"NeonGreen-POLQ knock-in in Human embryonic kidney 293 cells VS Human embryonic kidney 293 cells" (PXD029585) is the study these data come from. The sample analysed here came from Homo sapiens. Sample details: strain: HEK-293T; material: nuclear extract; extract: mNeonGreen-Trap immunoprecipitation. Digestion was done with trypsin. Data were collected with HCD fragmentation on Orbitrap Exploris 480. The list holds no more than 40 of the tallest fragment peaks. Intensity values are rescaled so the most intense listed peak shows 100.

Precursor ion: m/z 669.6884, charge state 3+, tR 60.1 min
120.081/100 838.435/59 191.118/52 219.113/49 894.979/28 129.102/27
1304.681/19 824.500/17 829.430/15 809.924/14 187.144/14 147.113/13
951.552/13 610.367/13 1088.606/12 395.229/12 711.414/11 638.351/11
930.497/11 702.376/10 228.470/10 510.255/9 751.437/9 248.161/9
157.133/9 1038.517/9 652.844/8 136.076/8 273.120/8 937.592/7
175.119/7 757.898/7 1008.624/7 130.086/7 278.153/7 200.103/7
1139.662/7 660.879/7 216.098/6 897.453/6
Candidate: FAIGSQVSEHSIIKDFTK - 99%
Modified residues: none | Theoretical neutral mass: 2006.0473 Da | Mass error: -2.0 ppm | Intensity explained: 78% | Cleavages seen: 14 of 17 | Protein match: DNA replication licensing factor MCM5 (MCM5, P33992) | Position in protein: 683-700 | Neutral mass: 2006.043 Da | Order not shown by the fragments: S5-Q6, S8-E9, S11-I12
Fragment ions:
ion	m/z
imm F	120.081
y1-H2O	129.102
y1-NH3	130.086
y1	147.113
a2	191.118
internal-SQ	216.098
b2	219.113
y2	248.161
internal-GSQ	273.120
y3	395.229
y4	510.255
y5	638.351
y11++	652.844
y12++	702.376
y6	751.437
y13-NH3++	757.898
y14++	809.924
y15-H2O++	829.430
y15++	838.435
y16++	894.979
y17++	930.497
y8	951.552
y9	1088.606
y11	1304.681
Likely co-fragmented peptide: QAMAILTPAVPAR/2 at m/z 669.88, with y1 175.119, b2 200.103, y6 610.367, y7 711.414, y8 824.500, y10 1008.624, y11 1139.662